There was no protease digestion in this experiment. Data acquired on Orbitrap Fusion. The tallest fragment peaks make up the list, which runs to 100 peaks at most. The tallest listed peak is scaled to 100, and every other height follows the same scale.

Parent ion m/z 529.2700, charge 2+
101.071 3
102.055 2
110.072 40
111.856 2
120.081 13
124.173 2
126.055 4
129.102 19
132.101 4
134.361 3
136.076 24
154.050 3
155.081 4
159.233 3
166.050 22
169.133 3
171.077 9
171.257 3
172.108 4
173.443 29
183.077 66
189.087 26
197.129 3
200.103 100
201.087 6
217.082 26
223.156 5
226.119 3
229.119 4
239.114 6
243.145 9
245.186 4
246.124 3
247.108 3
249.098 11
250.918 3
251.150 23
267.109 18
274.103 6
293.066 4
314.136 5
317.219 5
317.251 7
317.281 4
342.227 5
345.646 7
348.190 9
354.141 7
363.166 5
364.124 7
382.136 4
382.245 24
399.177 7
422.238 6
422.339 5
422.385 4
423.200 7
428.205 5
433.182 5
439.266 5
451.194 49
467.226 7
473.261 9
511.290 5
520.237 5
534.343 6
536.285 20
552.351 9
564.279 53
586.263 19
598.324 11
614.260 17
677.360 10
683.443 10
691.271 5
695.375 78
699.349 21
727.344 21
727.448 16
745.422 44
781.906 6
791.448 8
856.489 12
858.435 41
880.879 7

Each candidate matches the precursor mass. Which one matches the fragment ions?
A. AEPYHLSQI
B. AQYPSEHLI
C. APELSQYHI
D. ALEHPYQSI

B, sequence AQYPSEHLI. Matched b and y ion counts: 2 for A, 10 for B, 1 for C and 2 for D.

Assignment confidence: secure, 99%
Explained peaks:
132.101 y1+
245.186 y2+
382.245 y3+
511.290 y4+
598.324 y5+
695.375 y6+
348.190 y6++
858.435 y7+
200.103 b2+
363.166 b3+
677.360 y6-H2O+
183.077 b2-NH3+
172.108 a2+
314.136 int(PSE)
354.141 int(SEH)
451.194 int(PSEH)
467.226 int(SEHL)
564.279 int(PSEHL)
101.071 Imm-Q
102.055 Imm-E
110.072 Imm-H
136.076 Imm-Y